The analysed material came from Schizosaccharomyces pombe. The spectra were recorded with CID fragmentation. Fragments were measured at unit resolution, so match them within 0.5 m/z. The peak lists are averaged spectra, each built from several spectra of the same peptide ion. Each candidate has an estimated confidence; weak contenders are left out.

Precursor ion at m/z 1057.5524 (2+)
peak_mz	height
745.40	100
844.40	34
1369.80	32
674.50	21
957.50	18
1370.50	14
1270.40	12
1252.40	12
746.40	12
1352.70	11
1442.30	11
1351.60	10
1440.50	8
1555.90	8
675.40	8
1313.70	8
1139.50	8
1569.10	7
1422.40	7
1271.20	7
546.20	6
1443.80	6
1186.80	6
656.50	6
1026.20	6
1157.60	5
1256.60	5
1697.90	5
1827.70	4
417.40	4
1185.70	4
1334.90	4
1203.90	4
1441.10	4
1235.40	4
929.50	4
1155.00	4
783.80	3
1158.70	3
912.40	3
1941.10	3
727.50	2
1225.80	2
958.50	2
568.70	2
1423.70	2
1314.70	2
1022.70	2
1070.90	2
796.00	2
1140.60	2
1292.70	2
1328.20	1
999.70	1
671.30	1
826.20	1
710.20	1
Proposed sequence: TEISQLEQDLLVAQEELR
Assignment confidence: very high
Monoisotopic mass: 2113.0903 Da
Intensity explained: 75%
Cleavages seen: 9 of 17
From protein: THO complex subunit tho7 (tho7, Q9P7J4)
Taxon: Schizosaccharomyces pombe
Marked peaks: y3 = 417.40, y4 = 546.20, y5-18 = 656.50, y5 = 674.50, y5 M+1 = 675.40, y6-18 = 727.50, y6 = 745.40, y6 M+1 = 746.40, y7 = 844.40, b8-17 = 912.40, b8 = 929.50, y8 = 957.50, y8 M+1 = 958.50, b10-18 = 1139.50, b10 = 1157.60, b10 M+1 = 1158.70, y10 = 1185.70, b11-18 = 1252.40, b11 = 1270.40, y11 = 1313.70, y11 M+1 = 1314.70, b12-18 = 1351.60, b12-17 = 1352.70, b12 = 1369.80, b13-17 = 1423.70, b13 = 1440.50, y13 = 1555.90, b15 = 1697.90